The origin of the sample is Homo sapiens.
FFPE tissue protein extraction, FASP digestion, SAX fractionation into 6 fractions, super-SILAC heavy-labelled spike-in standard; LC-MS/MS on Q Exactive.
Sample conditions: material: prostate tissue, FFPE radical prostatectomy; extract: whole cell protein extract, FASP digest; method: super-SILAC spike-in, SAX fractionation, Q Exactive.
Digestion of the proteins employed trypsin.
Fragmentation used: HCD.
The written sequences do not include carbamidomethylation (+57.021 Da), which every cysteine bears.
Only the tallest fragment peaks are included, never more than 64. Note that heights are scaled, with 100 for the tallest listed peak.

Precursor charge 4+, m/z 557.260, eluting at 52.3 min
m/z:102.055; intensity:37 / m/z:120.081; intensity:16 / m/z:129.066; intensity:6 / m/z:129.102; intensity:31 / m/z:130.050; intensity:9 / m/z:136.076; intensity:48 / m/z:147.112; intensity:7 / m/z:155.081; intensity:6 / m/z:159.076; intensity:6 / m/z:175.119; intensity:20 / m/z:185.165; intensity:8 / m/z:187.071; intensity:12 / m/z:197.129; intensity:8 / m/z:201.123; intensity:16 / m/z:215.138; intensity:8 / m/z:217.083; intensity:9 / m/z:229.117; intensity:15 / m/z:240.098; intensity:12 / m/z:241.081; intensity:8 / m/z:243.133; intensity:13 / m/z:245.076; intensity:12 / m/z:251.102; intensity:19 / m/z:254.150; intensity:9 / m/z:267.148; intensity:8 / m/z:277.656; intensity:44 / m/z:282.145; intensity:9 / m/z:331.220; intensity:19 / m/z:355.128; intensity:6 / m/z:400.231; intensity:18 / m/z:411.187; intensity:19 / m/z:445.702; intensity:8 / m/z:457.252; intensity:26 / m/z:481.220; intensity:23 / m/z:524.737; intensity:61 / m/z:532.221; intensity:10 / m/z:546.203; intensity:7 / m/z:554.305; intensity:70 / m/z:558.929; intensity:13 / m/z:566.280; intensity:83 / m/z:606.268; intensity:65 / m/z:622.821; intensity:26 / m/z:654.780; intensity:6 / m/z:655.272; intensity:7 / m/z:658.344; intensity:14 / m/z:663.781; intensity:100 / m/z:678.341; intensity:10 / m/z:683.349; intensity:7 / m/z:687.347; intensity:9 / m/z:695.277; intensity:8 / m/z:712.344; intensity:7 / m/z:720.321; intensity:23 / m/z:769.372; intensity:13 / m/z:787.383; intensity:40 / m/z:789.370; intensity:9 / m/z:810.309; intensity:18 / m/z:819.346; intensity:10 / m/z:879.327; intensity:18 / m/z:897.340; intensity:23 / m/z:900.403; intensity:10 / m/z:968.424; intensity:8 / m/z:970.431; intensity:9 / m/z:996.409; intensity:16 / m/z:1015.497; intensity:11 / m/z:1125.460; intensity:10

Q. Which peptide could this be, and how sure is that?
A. LKTEEGEIDYSAEEGEN(deam)RR [confident, 98%]

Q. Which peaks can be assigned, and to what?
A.
mz,ion
102.055,imm. E
136.076,imm. Y
175.119,y1
331.220,y2
445.702,y7++
481.220,y8++
524.737,y9++
606.268,y10++
654.780,y11-H2O++
655.272,y11-NH3++
658.344,b6
663.781,y11++
720.321,y12++
769.372,b7-H2O
787.383,b7
1015.497,b9

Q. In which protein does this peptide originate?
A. Heterogeneous nuclear ribonucleoprotein L-like (HNRNPLL, Q8WVV9), residues 25 to 43.

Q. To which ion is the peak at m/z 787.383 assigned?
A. m/z 787.383 is b7: the first 7 residues (LKTEEGE), charge 1+.

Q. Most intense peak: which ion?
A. The signal at m/z 663.781 is annotated y11++: the last 11 residues (DYSAEEGENRR), charge 2+.

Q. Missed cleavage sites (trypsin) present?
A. Uncut after K2 and R18; total 2.